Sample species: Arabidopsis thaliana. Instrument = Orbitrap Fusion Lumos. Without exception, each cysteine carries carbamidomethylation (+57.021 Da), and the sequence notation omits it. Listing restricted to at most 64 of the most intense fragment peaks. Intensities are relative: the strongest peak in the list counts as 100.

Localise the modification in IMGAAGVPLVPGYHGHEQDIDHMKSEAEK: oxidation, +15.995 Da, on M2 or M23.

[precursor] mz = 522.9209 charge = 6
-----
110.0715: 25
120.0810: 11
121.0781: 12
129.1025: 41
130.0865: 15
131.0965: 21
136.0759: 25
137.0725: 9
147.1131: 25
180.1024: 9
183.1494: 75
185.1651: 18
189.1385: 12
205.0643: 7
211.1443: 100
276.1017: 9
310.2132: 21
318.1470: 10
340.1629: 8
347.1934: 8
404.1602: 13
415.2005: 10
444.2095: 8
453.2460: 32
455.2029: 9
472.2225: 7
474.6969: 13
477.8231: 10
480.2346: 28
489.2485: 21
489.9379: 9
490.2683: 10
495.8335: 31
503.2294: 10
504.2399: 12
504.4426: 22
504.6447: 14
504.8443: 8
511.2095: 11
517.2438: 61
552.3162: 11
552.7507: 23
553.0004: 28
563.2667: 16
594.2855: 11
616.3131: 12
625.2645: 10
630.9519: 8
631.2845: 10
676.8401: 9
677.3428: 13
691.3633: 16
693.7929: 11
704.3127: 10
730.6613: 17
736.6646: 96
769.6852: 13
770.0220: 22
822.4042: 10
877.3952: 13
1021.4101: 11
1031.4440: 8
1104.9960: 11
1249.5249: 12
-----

The ion evidence from y8++ at 480.2346, b6+ at 517.2438 and y19+++ at 736.6646 matches a modified M2 and not a modification on M23. The modified residue is M2: IM(ox)GAAGVPLVPGYHGHEQDIDHMKSEAEK.

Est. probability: 0.99
Fragment annotation:
147.11	y1+
347.19	y3+
563.27	y5+
691.36	y6+
822.40	y7+
480.23	y8++
594.29	y10++
877.40	y15++
630.95	y16+++
704.31	y18+++
736.66	y19+++
769.69	y20+++
318.15	b3+
517.24	b6+
616.31	b7+
129.10	y1-H2O+
130.09	y1-NH3+
453.25	b6-CH4SO+
552.32	b7-CH4SO+
489.25	a6+
276.10	internal-M(ox)GA
310.21	internal-VPL
455.20	internal-PGYH
110.07	Imm-H
136.08	Imm-Y
631.28	y16+++ isotope
770.02	y20+++ isotope